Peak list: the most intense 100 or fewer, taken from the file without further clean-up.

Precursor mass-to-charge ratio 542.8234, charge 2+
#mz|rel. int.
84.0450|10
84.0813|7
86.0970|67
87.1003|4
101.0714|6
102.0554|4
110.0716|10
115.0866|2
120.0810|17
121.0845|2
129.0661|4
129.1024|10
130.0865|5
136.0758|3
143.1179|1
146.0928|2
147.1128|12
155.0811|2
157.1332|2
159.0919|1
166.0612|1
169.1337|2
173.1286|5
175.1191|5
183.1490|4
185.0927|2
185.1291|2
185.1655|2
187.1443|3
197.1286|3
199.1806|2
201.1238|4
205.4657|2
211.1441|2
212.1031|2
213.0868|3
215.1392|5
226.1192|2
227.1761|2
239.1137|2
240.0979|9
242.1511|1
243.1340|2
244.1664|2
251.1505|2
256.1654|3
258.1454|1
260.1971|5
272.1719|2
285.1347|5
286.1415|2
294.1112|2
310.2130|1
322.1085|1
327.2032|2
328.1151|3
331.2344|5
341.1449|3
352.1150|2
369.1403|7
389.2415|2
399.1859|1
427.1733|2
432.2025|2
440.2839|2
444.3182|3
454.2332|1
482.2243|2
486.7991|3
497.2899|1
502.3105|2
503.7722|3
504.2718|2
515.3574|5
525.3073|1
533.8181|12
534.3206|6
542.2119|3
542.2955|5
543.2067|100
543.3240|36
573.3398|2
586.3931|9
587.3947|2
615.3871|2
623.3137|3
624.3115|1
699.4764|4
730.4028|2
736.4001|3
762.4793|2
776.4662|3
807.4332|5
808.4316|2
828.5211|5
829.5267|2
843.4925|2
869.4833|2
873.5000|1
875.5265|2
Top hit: QQELAALALK
Confidence: almost certain
Close rivals: none found
Mods: none
Theoretical neutral mass: 1083.6288 Da
Error: +3.2 ppm
Intensity explained: 43%
Bonds covered: 8 of 9
Organism: Homo sapiens
Neutral mass: 1083.632 Da
Cleavage: one end was not made by the enzyme
Assignments: 147.1128 [y1], 260.1971 [y2], 331.2344 [y3], 444.3182 [y4], 515.3574 [y5], 586.3931 [y6], 699.4764 [y7], 828.5211 [y8], 129.1024 [y1-H2O], 130.0865 [y1-NH3], 239.1137 [b2-H2O], 240.0979 [b2-NH3], 369.1403 [b3-NH3], 482.2243 [b4-NH3], 623.3137 [b6-H2O], 736.4001 [b7-H2O], 807.4332 [b8-H2O], 101.0714 [a1], 533.8181 [prec-H2O++], 157.1332 [internal LA-CO], 185.1291 [internal LA], 215.1392 [internal EL-CO], 243.1340 [internal EL], 256.1654 [internal LAA], 327.2032 [internal AALA], 84.0450 [imm E-H2O], 84.0813 [imm K-NH3], 86.0970 [imm L/I], 102.0554 [imm E], 87.1003 [imm L/I 13C], 534.3206 [prec-H2O++ 13C], 587.3947 [y6 13C], 624.3115 [b6-H2O 13C], 808.4316 [b8-H2O 13C], 829.5267 [y8 13C]

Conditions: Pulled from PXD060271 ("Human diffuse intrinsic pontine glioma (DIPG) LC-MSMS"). In terms of species, the sample is from Homo sapiens. enzyme=trypsin. Fragment spectra were generated by HCD and measured on Q Exactive HF.